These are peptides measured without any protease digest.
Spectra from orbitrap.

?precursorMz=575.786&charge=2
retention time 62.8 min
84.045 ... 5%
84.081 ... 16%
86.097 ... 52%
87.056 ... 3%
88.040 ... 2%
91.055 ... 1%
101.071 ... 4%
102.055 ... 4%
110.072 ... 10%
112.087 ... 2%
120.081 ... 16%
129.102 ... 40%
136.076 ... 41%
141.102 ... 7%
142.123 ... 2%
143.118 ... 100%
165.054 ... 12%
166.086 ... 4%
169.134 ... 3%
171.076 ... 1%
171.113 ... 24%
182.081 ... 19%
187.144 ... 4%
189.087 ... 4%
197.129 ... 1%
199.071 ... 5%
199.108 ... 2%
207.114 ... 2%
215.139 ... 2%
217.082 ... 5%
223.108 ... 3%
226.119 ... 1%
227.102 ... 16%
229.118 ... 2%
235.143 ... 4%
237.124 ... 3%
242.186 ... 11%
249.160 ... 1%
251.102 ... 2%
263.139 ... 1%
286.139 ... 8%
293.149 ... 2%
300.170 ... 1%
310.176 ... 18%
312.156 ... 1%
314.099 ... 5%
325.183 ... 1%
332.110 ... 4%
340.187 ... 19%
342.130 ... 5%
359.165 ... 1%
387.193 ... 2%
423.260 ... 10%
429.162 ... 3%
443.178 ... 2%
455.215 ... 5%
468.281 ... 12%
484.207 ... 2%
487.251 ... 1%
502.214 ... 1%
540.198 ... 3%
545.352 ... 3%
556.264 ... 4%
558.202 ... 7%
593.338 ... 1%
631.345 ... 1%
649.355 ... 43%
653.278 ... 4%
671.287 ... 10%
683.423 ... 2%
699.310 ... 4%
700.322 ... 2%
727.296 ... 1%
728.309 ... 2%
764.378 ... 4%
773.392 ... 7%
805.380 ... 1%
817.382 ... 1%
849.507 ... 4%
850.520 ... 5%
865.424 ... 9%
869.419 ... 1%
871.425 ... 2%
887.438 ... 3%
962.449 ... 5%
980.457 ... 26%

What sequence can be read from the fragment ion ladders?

The precursor is at m/z 575.786, its charge is 2+, and its neutral mass is 1149.557 Da.

y-ion ladder, read starting at the C-terminus, from H2O plus a proton (19.018):
y1 182.081: +163.063 = Y
y2 310.176: +128.095 = K
y3 423.260: +113.084 = L/I
y5 649.355: +226.095 = maybe E + P; order not shown
y6 764.378: +115.023 = D
y7 865.424: +101.046 = T
y8 980.457: +115.033 = D
From the final y ion to the full peptide (MH+): 170.11 = maybe A + V, or G + L/I; order not shown

Series: b; read from: N-terminus; start: a proton (1.007):
b2 171.113: +170.106 = maybe A + V, or G + L/I; order not shown
b3 286.139: +115.026 = D
b5 502.214: +216.075 = maybe C + L/I, or D + T, or E + S; order not shown
b7 728.309: +226.095 = maybe E + P; order not shown
From: last b ion; to: whole peptide (MH+ - H2O); difference: 404.25 = an open gap

Partial sequence: <170.106>DTD<226.095>LKY. Read L as L or I.

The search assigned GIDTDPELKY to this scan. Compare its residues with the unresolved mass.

170.106 = GI (calculated 170.106)
226.095 = PE (calculated 226.095)
The whole peptide comes to 1149.555 Da, against 1149.557 measured.

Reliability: 99%
Ion assignments: 182.081 (y1), 310.176 (y2), 423.260 (y3), 649.355 (y5), 325.183 (y5++), 764.378 (y6), 865.424 (y7), 980.457 (y8), 171.113 (b2), 286.139 (b3), 502.214 (b5), 728.309 (b7), 293.149 (y2-NH3), 631.345 (y5-H2O), 962.449 (y8-H2O), 484.207 (b5-H2O), 143.118 (a2), 189.087 (internal-DT-CO), 199.071 (internal-DT-H2O), 199.108 (internal-PE-CO), 217.082 (internal-DT), 227.102 (internal-PE), 229.118 (internal-ID), 242.186 (internal-LK), 314.099 (internal-DTD-H2O), 332.110 (internal-DTD), 340.187 (internal-PEL), 342.130 (internal-DPE), 429.162 (internal-DTDP), 443.178 (internal-TDPE), 455.215 (internal-DPEL), 468.281 (internal-PELK), 84.045 (imm E-H2O), 84.081 (imm K-NH3), 86.097 (imm L/I), 88.040 (imm D), 102.055 (imm E), 136.076 (imm Y)